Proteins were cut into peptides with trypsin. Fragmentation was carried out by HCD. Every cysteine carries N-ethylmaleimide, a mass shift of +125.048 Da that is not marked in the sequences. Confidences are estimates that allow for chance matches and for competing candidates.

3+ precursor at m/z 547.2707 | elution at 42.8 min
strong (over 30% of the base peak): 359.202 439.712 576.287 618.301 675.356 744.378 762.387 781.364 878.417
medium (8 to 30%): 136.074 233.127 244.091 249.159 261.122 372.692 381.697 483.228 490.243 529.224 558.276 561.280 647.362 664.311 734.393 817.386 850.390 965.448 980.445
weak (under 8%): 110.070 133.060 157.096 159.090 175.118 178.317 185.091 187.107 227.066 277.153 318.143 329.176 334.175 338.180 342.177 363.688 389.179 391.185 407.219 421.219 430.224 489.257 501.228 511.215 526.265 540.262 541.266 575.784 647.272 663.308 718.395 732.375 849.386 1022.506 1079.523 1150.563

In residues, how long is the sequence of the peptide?
The peptide is 16 residues long.

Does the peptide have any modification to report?
Negative.

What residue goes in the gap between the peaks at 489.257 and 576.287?
Peak-to-peak difference 87.030; matches serine (S), residue mass 87.032.

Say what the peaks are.
| m/z | ion |
|---|---|
| 175.118 | y1 +R |
| 359.202 | y3 +PS |
| 490.243 | y4 +M |
| 561.280 | y5 +A |
| 618.301 | y6 +G |
| 781.364 | y7 +Y |
| 391.185 | y7 2+ |
| 878.417 | y8 +P |
| 439.712 | y8 2+ |
| 965.448 | y9 +S |
| 483.228 | y9 2+ |
| 489.257 | b5 |
| 576.287 | b6 +S |
| 675.356 | b7 +V |
| 338.180 | b7 2+ |
| 762.387 | b8 +S |
| 381.697 | b8 2+ |
| 430.224 | b9 2+ +P |
| 1022.506 | b10 +Y |
| 1079.523 | b11 +G |
| 540.262 | b11 2+ |
| 1150.563 | b12 +A |
| 575.784 | b12 2+ |
| 342.177 | y3-NH3 |
| 558.276 | b6-H2O |
| 329.176 | b7-H2O 2+ |
| 744.378 | b8-H2O |
| 372.692 | b8-H2O 2+ |
| 421.219 | b9-H2O 2+ |
| 647.362 | a7 |
| 734.393 | a8 |
| 541.266 | parent-H2O 3+ |
| 157.096 | int. SP-CO |
| 185.091 | int. SP |
| 187.107 | int. SV |
| 233.127 | int. PY-CO |
| 261.122 | int. PY |
| 318.143 | int. PYG |
| 389.179 | int. PYGA |
| 136.074 | imm Y |

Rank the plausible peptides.
RFGAGSVSPYGAMPSR
Conf.: 0.99

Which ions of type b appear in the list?
b5, b6, b7, b8, b9, b10, b11 and b12.